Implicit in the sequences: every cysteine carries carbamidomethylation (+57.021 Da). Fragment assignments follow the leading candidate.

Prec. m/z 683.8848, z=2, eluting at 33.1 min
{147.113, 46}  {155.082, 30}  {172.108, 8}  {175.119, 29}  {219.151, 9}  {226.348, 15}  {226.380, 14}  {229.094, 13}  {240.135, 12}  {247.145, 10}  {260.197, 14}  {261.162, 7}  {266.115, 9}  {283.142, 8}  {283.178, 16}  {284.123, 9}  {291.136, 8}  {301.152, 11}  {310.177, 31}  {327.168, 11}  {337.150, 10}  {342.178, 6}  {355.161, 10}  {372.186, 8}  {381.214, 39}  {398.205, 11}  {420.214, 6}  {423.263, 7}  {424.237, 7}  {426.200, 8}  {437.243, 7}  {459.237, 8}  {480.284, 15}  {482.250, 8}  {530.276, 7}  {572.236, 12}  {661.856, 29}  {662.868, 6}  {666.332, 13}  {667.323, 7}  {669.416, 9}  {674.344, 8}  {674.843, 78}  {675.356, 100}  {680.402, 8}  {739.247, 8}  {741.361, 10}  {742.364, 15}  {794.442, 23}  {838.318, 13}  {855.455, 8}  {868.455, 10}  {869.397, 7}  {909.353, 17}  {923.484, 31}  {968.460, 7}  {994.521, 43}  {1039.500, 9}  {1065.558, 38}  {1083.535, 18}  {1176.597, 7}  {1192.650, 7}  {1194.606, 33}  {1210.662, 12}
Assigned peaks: 175.12 (y1), 1210.66 (y11), 868.46 (b7), 1192.65 (b11), 675.36 (precursor-NH3++)
Top hit: RNENLQLGPLGR
Confidence: good, 85%
Calculated monoisotopic mass: 1365.7477 Da
Explained intensity: 15%
Backbone bonds with an ion: 3 of 11
Taxon: Homo sapiens
Measured neutral mass: 1365.755 Da
Order not shown by the fragments: N2-L7, G8-G11

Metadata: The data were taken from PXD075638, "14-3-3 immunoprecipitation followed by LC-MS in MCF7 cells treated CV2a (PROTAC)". The specimen is from Homo sapiens. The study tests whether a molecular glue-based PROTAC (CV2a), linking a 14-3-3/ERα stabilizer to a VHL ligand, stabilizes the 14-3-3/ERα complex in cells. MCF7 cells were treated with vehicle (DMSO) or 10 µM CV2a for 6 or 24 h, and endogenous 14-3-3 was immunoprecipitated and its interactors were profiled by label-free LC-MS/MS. Sample details: strain: MCF7; material: cells; extract: pan-14-3-3 immunoprecipitation. Cleavage enzyme: trypsin. Recorded with HCD fragmentation (instrument: Orbitrap Exploris 480).